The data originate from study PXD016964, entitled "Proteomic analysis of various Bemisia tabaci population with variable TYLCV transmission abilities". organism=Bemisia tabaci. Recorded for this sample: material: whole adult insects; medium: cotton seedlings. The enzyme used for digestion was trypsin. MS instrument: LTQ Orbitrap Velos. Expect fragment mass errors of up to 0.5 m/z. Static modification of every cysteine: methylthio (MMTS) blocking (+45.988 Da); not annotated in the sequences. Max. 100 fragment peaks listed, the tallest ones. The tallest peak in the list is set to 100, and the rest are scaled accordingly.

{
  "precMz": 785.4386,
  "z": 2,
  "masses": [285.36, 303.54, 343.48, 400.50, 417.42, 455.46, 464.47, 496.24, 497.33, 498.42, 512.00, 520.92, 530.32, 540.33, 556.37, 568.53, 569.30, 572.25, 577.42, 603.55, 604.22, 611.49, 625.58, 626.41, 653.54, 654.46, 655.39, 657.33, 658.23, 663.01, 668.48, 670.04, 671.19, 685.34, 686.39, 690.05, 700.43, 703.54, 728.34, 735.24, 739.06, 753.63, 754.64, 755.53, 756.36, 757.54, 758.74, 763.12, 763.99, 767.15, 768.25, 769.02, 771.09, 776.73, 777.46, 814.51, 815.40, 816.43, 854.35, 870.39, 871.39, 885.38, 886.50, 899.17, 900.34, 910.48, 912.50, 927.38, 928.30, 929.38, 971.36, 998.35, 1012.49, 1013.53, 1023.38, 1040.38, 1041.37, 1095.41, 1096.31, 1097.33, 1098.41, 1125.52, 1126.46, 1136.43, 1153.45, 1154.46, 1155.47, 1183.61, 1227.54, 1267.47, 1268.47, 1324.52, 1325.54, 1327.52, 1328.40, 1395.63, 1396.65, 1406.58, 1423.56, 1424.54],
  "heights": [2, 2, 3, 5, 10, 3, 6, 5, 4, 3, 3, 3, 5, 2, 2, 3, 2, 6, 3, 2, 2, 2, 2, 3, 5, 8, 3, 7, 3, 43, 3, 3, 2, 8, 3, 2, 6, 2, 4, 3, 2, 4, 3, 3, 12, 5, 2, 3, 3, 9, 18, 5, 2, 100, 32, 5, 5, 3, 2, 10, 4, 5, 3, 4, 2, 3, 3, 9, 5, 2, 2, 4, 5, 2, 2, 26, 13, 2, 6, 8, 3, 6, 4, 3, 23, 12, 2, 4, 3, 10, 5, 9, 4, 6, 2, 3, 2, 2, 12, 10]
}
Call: RGETQIANGLINGVK (prob. 99%)
Mods: none
Formula: C66H116N22O22
Theoretical neutral mass: 1568.8635 Da
Share of listed intensity explained: 58%
Bonds covered: 11 of 14
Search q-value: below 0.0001
Protein match: Trifunctional enzyme subunit alpha, mitochondrial (BEMITA_LOCUS118, A0AAI8Y632)
Residues: 410-424
Measured neutral mass: 1568.863 Da
Order taken from the database: R1-E3, T4-Q5
Annotation:
y4 417.42
y5 530.32
y7 700.43
y8 814.51
y9 885.38
y12 1227.54
b5 572.25
b6 685.34
b7 756.36
b8 870.39
b9 927.38
b10 1040.38
b11 1153.45
b12 1267.47
b13 1324.52
b13++ 663.01
b14 1423.56
b10-NH3 1023.38
b11-NH3 1136.43
b14-NH3 1406.58
a6 657.33
prec-H2O++ 776.73
b6 isotope 686.39
b7 isotope 757.54
b8 isotope 871.39
y9 isotope 886.50
b9 isotope 928.30
b10 isotope 1041.37
b11 isotope 1154.46
b12 isotope 1268.47
b13 isotope 1325.54
b14 isotope 1424.54